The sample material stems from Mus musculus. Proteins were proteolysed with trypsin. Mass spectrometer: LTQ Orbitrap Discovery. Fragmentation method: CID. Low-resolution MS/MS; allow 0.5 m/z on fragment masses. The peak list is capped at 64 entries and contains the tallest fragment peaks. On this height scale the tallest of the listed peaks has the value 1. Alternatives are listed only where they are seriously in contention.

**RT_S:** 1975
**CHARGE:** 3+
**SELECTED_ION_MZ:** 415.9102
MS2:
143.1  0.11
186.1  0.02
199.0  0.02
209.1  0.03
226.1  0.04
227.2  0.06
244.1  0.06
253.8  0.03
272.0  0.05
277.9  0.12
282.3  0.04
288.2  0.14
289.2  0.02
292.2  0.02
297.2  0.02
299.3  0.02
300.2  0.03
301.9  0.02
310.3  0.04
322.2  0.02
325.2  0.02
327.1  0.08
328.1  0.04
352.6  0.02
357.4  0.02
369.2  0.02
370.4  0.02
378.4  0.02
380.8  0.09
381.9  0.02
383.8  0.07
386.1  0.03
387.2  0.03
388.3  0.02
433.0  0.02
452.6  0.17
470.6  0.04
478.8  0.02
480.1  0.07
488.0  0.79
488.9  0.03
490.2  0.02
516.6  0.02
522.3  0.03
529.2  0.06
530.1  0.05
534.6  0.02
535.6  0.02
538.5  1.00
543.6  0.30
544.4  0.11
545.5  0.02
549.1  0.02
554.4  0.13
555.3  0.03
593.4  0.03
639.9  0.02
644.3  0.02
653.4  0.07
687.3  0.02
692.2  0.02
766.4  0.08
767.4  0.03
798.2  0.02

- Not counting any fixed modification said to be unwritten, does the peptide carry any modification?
  Yes, it is modified: carbamidomethylation on the N-terminus.

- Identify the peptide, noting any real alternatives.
  [Carbamidomethyl]-ITAHLVHELR
Assignment confidence: probable, 85%
Close rivals: -

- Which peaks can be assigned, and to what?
  - 143.1: a1
- 244.1: a2
- 272.0: b2
- 277.9: y4^2
- 288.2: y2
- 297.2: b5^2
- 327.1: y5^2
- 383.8: y6^2
- 452.6: y7^2
- 480.1: b4
- 488.0: y8^2
- 538.5: y9^2
- 554.4: y4
- 555.3: y4 13C
- 593.4: b5
- 653.4: y5
- 692.2: b6
- 766.4: y6
- 767.4: y6 13C

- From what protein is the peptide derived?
  3-ketoacyl-CoA thiolase, mitochondrial (Acaa2, Q8BWT1), residues 361 to 370.

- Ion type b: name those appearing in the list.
  b2, b4, b5 and b6.

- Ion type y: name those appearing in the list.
  y2, y4, y5, y6, y7, y8 and y9.

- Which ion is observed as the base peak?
  m/z 538.5 = y9^2; the last 9 residues (TAHLVHELR), charge 2+.